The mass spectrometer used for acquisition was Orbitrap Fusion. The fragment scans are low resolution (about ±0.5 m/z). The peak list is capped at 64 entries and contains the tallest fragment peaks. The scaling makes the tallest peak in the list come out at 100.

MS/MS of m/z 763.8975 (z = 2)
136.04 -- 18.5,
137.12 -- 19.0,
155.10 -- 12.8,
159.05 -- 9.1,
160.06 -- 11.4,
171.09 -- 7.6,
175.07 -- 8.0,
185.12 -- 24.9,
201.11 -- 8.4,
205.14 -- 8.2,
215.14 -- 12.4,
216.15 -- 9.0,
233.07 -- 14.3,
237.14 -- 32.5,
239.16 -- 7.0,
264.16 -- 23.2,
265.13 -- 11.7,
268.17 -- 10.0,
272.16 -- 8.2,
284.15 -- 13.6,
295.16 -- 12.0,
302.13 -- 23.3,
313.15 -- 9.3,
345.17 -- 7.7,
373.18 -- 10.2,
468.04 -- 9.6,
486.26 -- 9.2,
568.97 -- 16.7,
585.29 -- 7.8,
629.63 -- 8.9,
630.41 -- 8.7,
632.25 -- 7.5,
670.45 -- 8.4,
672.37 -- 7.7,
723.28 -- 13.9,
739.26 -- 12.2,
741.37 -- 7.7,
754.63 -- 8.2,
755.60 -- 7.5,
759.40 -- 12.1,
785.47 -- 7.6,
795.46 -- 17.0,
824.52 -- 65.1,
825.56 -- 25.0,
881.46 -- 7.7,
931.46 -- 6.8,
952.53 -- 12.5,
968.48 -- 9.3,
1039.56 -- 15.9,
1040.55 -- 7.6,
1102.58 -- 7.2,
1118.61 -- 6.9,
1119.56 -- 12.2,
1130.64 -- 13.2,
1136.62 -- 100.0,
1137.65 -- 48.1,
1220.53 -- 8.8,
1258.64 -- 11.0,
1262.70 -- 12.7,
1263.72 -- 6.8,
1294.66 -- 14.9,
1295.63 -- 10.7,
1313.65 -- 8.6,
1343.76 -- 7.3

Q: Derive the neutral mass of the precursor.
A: In daltons, 1525.780, from (m/z − 1.00728) × 2.

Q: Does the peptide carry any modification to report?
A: Yes, record a heavy SILAC label on R14.

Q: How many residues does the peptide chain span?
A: A total of 14 residues.

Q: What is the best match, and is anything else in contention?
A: MTSAPSQPLQTISR[Label:13C(6)15N(4)]
Estimated confidence: 99%

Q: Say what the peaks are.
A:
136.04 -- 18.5 unassigned,
137.12 -- 19.0 unassigned,
155.10 -- 12.8 unassigned,
159.05 -- 9.1 unassigned,
160.06 -- 11.4 unassigned,
171.09 -- 7.6 unassigned,
175.07 -- 8.0 unassigned,
185.12 -- 24.9 y1,
201.11 -- 8.4 unassigned,
205.14 -- 8.2 a2,
215.14 -- 12.4 b2-H2O,
216.15 -- 9.0 unassigned,
233.07 -- 14.3 b2,
237.14 -- 32.5 unassigned,
239.16 -- 7.0 unassigned,
264.16 -- 23.2 unassigned,
265.13 -- 11.7 unassigned,
268.17 -- 10.0 unassigned,
272.16 -- 8.2 y2,
284.15 -- 13.6 unassigned,
295.16 -- 12.0 unassigned,
302.13 -- 23.3 b3-H2O,
313.15 -- 9.3 unassigned,
345.17 -- 7.7 unassigned,
373.18 -- 10.2 b4-H2O,
468.04 -- 9.6 unassigned,
486.26 -- 9.2 y4,
568.97 -- 16.7 y10²⁺,
585.29 -- 7.8 unassigned,
629.63 -- 8.9 unassigned,
630.41 -- 8.7 unassigned,
632.25 -- 7.5 unassigned,
670.45 -- 8.4 unassigned,
672.37 -- 7.7 unassigned,
723.28 -- 13.9 unassigned,
739.26 -- 12.2 unassigned,
741.37 -- 7.7 unassigned,
754.63 -- 8.2 unassigned,
755.60 -- 7.5 unassigned,
759.40 -- 12.1 unassigned,
785.47 -- 7.6 unassigned,
795.46 -- 17.0 unassigned,
824.52 -- 65.1 y7,
825.56 -- 25.0 y7+i,
881.46 -- 7.7 unassigned,
931.46 -- 6.8 unassigned,
952.53 -- 12.5 y8,
968.48 -- 9.3 unassigned,
1039.56 -- 15.9 y9,
1040.55 -- 7.6 y9+i,
1102.58 -- 7.2 unassigned,
1118.61 -- 6.9 y10-H2O,
1119.56 -- 12.2 y10-NH3,
1130.64 -- 13.2 unassigned,
1136.62 -- 100.0 y10,
1137.65 -- 48.1 y10+i,
1220.53 -- 8.8 unassigned,
1258.64 -- 11.0 unassigned,
1262.70 -- 12.7 unassigned,
1263.72 -- 6.8 unassigned,
1294.66 -- 14.9 y12,
1295.63 -- 10.7 y12+i,
1313.65 -- 8.6 unassigned,
1343.76 -- 7.3 unassigned

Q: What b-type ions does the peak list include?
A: b2.

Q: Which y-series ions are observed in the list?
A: y1, y2, y4, y7, y8, y9, y10 and y12.

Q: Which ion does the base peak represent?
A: That peak, m/z 1136.62, is y10: the last 10 residues (PSQPLQTISR), charge 1+.

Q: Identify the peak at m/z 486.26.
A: The ion y4 accounts for m/z 486.26: the last 4 residues (TISR), charge 1+.